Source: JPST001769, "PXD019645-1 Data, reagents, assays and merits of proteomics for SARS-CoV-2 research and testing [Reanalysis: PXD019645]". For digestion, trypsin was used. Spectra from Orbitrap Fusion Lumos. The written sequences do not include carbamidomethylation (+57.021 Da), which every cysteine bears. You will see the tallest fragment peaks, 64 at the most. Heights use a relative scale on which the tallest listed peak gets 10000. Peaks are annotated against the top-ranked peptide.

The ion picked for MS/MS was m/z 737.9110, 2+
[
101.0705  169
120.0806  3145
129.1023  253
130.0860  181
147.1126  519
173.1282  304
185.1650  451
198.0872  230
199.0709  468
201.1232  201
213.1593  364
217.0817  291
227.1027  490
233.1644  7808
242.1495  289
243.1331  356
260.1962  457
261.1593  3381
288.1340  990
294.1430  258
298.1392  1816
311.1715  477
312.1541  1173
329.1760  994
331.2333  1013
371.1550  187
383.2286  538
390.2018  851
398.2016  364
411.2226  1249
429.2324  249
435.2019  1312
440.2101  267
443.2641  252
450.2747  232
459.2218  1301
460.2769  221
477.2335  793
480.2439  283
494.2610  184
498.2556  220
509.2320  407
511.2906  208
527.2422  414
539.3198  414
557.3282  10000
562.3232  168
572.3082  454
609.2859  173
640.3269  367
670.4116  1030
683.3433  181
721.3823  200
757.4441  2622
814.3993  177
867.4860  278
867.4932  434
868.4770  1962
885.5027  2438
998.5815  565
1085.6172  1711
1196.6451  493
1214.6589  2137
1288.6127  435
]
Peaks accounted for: y(1) +K 147.11 | y(2) +L 260.20 | y(3) +A 331.23 | y(4) +E 460.28 | y(5) +P 557.33 | y(6) +I 670.41 | y(7) +S 757.44 | y(8) +Q 885.50 | y(9) +I 998.58 | y(10) +S 1085.62 | y(11) +E 1214.66 | b(2) +FI 261.16 | b(3) +E 390.20 | b(4) +S 477.23 | y(1)-H2O 129.10 | y(1)-NH3 130.09 | y(5)-H2O 539.32 | y(8)-H2O 867.49 | y(8)-NH3 868.48 | y(11)-H2O 1196.65 | b(4)-H2O 459.22 | b(5)-H2O 572.31 | a(2) 233.16 | int SI-CO 173.13 | int ES-H2O 199.07 | int SI 201.12 | int ES 217.08 | int PE 227.10 | int IQ 242.15 | int IE 243.13 | int PEA 298.14 | int IPEA 411.22 | Imm-Q 101.07 | Imm-F 120.08
ID: FIESIQSIPEALK [0.99]
Mods: none
Elemental formula: C68H111N15O21
Intensity explained: 81%
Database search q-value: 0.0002
Residues the ladder does not order: F1-I2